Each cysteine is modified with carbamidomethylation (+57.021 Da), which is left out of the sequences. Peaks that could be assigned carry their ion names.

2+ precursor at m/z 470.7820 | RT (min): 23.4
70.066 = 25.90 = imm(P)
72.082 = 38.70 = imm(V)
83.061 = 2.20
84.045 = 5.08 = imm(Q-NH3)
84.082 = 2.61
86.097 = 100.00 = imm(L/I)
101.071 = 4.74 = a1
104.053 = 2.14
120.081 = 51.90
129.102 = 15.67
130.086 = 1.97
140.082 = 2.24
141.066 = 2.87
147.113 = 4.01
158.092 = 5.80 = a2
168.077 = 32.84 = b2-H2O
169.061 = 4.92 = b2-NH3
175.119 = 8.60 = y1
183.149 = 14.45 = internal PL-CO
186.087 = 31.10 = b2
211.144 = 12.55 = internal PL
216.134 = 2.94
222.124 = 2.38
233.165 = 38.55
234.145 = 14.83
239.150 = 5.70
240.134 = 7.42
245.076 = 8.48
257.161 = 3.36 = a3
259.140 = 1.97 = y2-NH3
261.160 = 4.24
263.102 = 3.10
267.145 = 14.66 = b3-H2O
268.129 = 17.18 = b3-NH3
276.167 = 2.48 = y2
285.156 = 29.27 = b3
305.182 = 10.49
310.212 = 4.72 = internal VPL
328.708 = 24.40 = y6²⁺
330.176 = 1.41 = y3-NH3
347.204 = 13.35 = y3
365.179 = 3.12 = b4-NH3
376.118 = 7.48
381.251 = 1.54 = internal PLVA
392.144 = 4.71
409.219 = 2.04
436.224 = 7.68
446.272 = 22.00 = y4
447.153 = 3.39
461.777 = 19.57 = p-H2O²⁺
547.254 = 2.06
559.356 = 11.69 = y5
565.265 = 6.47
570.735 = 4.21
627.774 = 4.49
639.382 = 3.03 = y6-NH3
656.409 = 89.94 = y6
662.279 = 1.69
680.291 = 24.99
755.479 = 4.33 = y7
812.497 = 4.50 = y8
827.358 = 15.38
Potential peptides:
- QGVPLVATR	almost certain
Modified residues: none | Calculated mass: 939.5502 Da | Precursor mass error: -0.8 ppm | Matched intensity: 67% | Backbone bonds with an ion: 8 of 8 | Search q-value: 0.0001 | Measured neutral mass: 939.549 Da
Likely interfering peptide: LFDEMASK, 2+, precursor 470.73. Ions: 147.113 -> y1, 234.145 -> y2, 261.160 -> b2, 305.182 -> y3, 436.224 -> y4, 565.265 -> y5, 680.291 -> y6, 827.358 -> y7

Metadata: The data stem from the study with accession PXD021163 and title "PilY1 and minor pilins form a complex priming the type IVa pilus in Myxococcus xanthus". The sample is from Myxococcus xanthus DK 1622. Recorded for this sample: strain: DK1622 derivative. Protein cleavage by trypsin. Source instrument: Q Exactive.